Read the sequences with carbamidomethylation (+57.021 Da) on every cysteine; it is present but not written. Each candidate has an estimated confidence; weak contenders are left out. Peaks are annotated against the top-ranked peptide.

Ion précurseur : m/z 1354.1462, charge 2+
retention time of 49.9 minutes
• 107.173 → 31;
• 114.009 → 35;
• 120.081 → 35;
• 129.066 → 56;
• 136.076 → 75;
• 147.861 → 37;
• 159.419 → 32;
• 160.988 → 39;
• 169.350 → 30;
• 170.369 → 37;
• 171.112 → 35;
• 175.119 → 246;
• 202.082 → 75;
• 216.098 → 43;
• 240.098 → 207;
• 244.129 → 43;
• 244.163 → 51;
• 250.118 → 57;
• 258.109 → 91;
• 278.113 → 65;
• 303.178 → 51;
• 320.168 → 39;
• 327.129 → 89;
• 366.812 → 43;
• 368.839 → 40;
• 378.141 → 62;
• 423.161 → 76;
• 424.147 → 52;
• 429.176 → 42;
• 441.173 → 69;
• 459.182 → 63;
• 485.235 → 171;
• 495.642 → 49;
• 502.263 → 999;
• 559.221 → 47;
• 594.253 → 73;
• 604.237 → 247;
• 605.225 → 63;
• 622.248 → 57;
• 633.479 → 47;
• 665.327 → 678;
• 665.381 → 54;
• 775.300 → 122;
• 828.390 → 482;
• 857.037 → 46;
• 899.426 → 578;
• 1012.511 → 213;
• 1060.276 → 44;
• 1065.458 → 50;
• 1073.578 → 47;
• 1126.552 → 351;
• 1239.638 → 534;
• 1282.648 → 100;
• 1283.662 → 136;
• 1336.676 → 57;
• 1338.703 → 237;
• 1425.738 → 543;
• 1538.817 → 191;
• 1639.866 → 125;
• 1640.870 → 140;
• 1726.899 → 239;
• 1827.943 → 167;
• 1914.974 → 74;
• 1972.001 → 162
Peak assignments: y1+ +R = 175.119; y4+ +PTE = 502.263; y5+ +Y = 665.327; y6+ +Y = 828.390; y7+ +A = 899.426; y8+ +L = 1012.511; y9+ +N = 1126.552; y10+ +L = 1239.638; y11+ +V = 1338.703; y12+ +S = 1425.738; y13+ +L = 1538.817; y14+ +T = 1639.866; y15+ +S = 1726.899; y16+ +T = 1827.943; y17+ +S = 1914.974; y18+ +G = 1972.001; b2+ +EQ = 258.109; b4+ +SN = 459.182; b5+ +Y = 622.248; y4-NH3+ = 485.235; b2-H2O+ = 240.098; b3-H2O+ = 327.129; b4-H2O+ = 441.173; b5-H2O+ = 604.237; b5-NH3+ = 605.225; b7-H2O+ = 775.300; a5+ = 594.253; int SN = 202.082; int QS = 216.098; int NY-CO = 250.118; int NY = 278.113; imm Y = 136.076; y14+ iso1 = 1640.870
Hits:
#1 EQSNYNGSTSTLSVLNLAYYPTER | very strong
Modified residues: none | Elemental formula: C117H179N31O43 | Mass error: +0.2 ppm | Neutral mass: 2706.278 Da | Order not shown by the fragments: E1-Q2, S3-N4, P21-E23

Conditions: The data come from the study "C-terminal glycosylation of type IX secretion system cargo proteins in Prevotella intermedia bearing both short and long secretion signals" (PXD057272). The sample material stems from Prevotella intermedia ATCC 25611 = DSM 20706. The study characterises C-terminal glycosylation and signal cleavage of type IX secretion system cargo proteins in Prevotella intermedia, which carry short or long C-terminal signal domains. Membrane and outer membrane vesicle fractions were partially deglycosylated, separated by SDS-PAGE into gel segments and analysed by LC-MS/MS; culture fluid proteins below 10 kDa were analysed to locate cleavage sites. Recorded for this sample: strain: ATCC 25611; medium: brain-heart infusion and tryptic soy broth with hemin, vitamin K and cysteine; time: 24 h growth. The digest was prepared with trypsin. The mass spectrometer was Orbitrap Fusion Lumos.